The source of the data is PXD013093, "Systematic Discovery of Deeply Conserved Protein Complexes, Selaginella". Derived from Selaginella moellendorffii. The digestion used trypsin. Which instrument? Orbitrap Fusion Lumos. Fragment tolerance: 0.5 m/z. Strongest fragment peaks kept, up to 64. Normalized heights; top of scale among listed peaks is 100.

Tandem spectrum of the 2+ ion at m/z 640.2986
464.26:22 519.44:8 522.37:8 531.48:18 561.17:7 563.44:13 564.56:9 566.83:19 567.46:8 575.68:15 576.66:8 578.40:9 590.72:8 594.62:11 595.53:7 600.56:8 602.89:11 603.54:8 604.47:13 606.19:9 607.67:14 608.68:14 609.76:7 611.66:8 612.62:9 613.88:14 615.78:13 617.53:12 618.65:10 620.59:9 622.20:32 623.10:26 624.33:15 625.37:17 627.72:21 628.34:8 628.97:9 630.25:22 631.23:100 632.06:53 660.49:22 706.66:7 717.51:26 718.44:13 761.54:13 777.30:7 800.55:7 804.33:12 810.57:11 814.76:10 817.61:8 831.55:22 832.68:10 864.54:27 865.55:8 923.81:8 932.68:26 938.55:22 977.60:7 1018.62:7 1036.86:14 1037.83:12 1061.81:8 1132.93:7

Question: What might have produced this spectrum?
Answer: FAETNGPVSDSR
Confidence: 0.99

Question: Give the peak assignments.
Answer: y4 = 464.26; y10++ = 531.48; y5 or b5 = 563.44; p-H2O++ = 631.23; y6 = 660.49; y7 or b7 = 717.51; y8 = 831.55; y8 13C = 832.68; y9 = 932.68; b10 = 1018.62